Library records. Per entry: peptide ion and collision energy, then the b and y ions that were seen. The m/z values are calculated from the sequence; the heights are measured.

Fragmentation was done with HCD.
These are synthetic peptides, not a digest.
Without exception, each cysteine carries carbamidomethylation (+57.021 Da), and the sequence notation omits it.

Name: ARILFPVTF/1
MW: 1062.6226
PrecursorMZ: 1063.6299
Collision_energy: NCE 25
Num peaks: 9
166.086 6 y1
267.134 8 y2
341.230 15 b3
454.314 14 b4
463.255 100 y4
601.382 69 b5
610.324 30 y5
797.503 14 b7
898.551 56 b8

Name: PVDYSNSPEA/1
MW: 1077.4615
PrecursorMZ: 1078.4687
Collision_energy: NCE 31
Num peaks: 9
197.128 20 b2
312.155 97 b3
316.150 100 y3
403.182 26 y4
475.219 51 b4
517.225 8 y5
562.251 21 b5
676.294 12 b6
763.326 42 b7

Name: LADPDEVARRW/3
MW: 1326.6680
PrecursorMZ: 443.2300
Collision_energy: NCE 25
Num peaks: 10
185.128 13 b2
205.097 6 y1
300.155 5 b3
344.206 1 y5^2
408.727 7 y6^2
466.241 2 y7^2
514.767 100 y8^2
562.296 2 b10^2
572.281 89 y9^2
607.799 83 y10^2

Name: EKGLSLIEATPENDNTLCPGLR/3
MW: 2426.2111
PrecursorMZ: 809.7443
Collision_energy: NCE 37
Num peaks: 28
175.119 21 y1
221.642 3 y4^2
258.145 13 b2
288.203 2 y2
301.658 3 y5^2
315.166 5 b3
345.224 7 y3
371.229 8 b7^2
428.250 4 b4
435.750 2 b8^2
442.277 100 y4
515.282 3 b5
580.280 1 y10^2
602.308 66 y5
628.366 15 b6
693.328 8 y12^2
715.392 52 y6
741.451 10 b7
816.440 28 y7
870.493 9 b8
913.463 9 b17^2
930.483 35 y8
941.530 6 b9
1042.578 7 b10
1045.510 16 y9
1159.552 27 y10
1288.595 10 y11
1385.648 25 y12